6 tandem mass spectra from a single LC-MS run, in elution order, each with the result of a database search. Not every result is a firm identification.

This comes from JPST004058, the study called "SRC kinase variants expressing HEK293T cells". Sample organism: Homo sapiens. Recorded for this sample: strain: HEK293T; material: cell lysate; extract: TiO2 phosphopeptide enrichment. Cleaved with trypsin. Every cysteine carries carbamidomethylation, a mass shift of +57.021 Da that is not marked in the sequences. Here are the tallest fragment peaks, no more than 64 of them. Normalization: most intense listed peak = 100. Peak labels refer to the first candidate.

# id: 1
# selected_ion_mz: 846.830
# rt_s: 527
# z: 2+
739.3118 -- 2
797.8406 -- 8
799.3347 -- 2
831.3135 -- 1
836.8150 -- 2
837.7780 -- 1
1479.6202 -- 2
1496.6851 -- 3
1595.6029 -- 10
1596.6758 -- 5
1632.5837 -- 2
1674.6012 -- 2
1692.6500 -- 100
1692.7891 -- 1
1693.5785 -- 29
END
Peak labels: 739.3118 is y7, 797.8406 is parent-H3PO4 2+, 1692.6500 is parent
Matches:
#1 RKDS(+79.97)EEEAAS(+79.97)PEGK (60%)

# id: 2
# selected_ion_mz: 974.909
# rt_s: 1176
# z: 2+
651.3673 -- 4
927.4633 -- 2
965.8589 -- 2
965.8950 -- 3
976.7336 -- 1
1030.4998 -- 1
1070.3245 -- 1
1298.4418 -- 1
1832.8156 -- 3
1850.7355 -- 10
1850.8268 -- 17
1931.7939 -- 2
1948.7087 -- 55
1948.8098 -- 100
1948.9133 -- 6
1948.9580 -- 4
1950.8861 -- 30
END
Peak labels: 651.3673 is y6, 965.8950 is parent-H2O 2+, 1030.4998 is y9, 1298.4418 is b11, 1948.8098 is parent
Matches:
#1 GY(+79.97)TSDSEVYTDHGRPGK (35%)
#2 GYTS(+79.97)DSEVYTDHGRPGK (10%)
#3 GYTSDS(+79.97)EVYTDHGRPGK (5%)
The doubt is over which residue is modified.

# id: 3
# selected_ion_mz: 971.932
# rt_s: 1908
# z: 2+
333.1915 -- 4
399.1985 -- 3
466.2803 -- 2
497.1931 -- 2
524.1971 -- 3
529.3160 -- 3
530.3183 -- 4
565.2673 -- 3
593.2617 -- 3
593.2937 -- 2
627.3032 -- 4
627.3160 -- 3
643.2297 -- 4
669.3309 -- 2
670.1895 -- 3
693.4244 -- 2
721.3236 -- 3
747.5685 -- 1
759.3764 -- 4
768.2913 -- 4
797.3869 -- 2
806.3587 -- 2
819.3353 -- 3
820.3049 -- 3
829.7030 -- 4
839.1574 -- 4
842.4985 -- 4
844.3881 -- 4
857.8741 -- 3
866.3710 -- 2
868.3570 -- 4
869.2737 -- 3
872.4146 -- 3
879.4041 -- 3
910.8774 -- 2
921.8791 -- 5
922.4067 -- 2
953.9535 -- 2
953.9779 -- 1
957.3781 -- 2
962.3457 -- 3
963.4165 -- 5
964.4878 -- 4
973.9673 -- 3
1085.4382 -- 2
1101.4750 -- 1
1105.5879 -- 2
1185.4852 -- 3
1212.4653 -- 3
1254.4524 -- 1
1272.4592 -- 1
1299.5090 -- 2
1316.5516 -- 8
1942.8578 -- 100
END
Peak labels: 333.1915 is y3, 529.3160 is y5, 627.3160 is b6, 759.3764 is y7, 857.8741 is y15 2+, 922.4067 is y16 2+, 963.4165 is parent-NH3 2+, 1085.4382 is b9, 1101.4750 is y9, 1316.5516 is y11
Matches:
#1 VEGNNLSQY(+79.97)VDDPVTGR (98%)

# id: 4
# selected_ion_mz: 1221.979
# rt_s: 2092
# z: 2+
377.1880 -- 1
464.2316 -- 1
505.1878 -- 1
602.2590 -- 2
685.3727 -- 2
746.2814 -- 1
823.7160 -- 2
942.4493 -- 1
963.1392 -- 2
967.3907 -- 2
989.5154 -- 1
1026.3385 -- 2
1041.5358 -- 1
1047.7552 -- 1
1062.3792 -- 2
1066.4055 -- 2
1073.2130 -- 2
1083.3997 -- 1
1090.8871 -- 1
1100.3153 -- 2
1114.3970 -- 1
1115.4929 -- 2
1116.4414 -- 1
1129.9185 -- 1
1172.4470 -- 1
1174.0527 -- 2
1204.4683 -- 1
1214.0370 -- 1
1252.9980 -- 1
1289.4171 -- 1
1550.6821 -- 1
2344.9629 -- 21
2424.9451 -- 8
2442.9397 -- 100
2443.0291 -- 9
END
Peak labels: 464.2316 is y3, 942.4493 is b8, 1062.3792 is y8, 1116.4414 is y19-H3PO4 2+, 1129.9185 is y18 2+, 2442.9397 is parent
Matches:
#1 IAELEEEQS(+79.97)QGSTTNS(+79.97)DWMK (20%)
#2 IAELEEEQSQGS(+79.97)TTNS(+79.97)DWMK (15%)
#3 IAELEEEQS(+79.97)QGST(+79.97)TNSDWMK (10%)
#4 IAELEEEQS(+79.97)QGSTT(+79.97)NSDWMK (10%)
The doubt is over which residue is modified.

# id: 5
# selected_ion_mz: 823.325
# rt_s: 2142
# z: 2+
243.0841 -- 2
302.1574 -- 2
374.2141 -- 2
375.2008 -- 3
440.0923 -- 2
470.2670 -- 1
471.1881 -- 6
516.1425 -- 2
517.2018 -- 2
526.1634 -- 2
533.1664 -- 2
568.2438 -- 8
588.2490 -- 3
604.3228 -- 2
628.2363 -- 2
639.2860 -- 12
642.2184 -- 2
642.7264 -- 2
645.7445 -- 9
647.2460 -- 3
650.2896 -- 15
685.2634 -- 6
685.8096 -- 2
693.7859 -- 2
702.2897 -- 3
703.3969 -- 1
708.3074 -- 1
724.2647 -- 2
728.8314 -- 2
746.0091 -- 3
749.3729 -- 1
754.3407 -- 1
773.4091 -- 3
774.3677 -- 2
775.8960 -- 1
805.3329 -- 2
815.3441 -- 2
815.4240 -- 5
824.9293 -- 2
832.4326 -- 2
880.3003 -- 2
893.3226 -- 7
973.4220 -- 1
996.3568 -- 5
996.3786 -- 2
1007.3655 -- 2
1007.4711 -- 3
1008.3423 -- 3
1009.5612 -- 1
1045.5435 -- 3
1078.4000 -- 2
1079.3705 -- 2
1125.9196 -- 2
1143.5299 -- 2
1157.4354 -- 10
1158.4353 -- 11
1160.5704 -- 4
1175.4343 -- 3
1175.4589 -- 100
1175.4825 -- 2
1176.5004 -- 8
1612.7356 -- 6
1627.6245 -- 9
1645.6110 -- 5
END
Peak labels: 243.0841 is b2, 471.1881 is b4, 568.2438 is b5, 639.2860 is b6, 645.7445 is y11 2+, 650.2896 is y6, 693.7859 is y12-NH3 2+, 702.2897 is y12 2+, 893.3226 is y7, 996.3568 is b8, 1007.3655 is y8, 1078.4000 is y9, 1157.4354 is y10-H2O, 1158.4353 is y10-NH3, 1175.4589 is y10
Matches:
#1 (-17.03)-QMLDPANY(+79.97)GTGMER (99%)

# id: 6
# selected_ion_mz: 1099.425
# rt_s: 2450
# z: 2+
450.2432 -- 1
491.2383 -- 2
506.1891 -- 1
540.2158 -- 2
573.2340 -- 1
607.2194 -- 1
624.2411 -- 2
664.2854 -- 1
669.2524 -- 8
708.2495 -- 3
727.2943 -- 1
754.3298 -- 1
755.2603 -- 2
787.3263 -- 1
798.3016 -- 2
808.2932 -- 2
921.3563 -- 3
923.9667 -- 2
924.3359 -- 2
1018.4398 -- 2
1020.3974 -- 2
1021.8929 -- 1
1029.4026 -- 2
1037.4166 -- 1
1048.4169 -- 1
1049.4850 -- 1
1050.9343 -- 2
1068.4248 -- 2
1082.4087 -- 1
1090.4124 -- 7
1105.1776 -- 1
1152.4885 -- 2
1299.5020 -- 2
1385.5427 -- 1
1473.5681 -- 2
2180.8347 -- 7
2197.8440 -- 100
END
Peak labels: 450.2432 is y3, 506.1891 is b5, 669.2524 is b6, 808.2932 is y5, 1020.3974 is y16 2+, 1029.4026 is b10-H2O, 1090.4124 is parent-H2O 2+, 1385.5427 is y10, 2197.8440 is parent
Matches:
#1 SAAEM(+15.99)YGSSFDLDY(+79.97)DFQR (85%)
#2 SAAEM(+15.99)YGSS(+79.97)FDLDYDFQR (5%)
The doubt is over which residue is modified.